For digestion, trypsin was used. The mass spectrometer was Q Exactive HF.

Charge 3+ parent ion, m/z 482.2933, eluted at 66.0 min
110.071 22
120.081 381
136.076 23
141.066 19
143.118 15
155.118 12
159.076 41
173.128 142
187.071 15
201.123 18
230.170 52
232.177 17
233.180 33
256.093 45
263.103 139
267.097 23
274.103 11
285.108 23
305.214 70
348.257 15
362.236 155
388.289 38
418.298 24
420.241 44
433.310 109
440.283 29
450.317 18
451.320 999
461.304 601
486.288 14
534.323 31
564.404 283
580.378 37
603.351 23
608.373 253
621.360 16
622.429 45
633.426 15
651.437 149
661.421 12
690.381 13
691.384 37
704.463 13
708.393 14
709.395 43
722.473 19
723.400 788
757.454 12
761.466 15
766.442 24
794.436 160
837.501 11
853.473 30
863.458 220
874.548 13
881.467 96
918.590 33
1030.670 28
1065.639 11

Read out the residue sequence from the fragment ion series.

Since the precursor at m/z 482.2933 has charge 3+, its neutral mass is 1443.858 Da.

The y series goes from the C-terminus, and its starting value is water plus a proton (19.018):
y1 451.320: +432.302 = K(+304.21)
y2 564.404: +113.084 = L/I
y3 651.437: +87.033 = S
y4 722.473: +71.036 = A
y5 837.501: +115.028 = D
What remains between the final y ion and the whole peptide (MH+)? 607.36 = a gap, perhaps F + R, after taking off the terminal +304.21

b ions read from the N-terminal end; the starting point is a proton (1.007):
b1 362.236: +361.229 = G with the terminal +304.21
b2 461.304: +99.068 = V
b3 608.373: +147.069 = F
b4 723.400: +115.027 = D
b5 794.436: +71.036 = A
b6 881.467: +87.031 = S
Delta (MH+ - H2O - last b): 545.39 = a gap, perhaps K(+304.21) + L/I

The spectrum matches (+304.21)-GVFDASLK(+304.21), whose calculated mass is 1443.858 Da. These steps cannot tell L from I.

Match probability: 0.99
Peak labels:
| m/z | ion |
|---|---|
| 451.32 | y1 |
| 723.40 | b4 |
| 461.30 | b2 |
| 120.08 | immonium F |
| 564.40 | y2 |
| 608.37 | b3 |
| 863.46 | b6-H2O |
| 794.44 | b5 |
| 362.24 | b1 |
| 651.44 | y3 |
| 173.13 | int. SL-CO |
| 263.10 | int. FD |
| 433.31 | a2 |
| 881.47 | b6 |
| 305.21 | whole tag |
| 256.09 | int. DAS-H2O |
| 159.08 | int. AS |
| 580.38 | a3 |
| 853.47 | a6 |
| 766.44 | a5 |
| 722.47 | y4 |
| 141.07 | int. AS-H2O |
| 201.12 | int. SL |
| 187.07 | int. DA |
| 633.43 | y3-H2O |
| 704.46 | y4-H2O |
| 274.10 | int. DAS |
| 837.50 | y5 |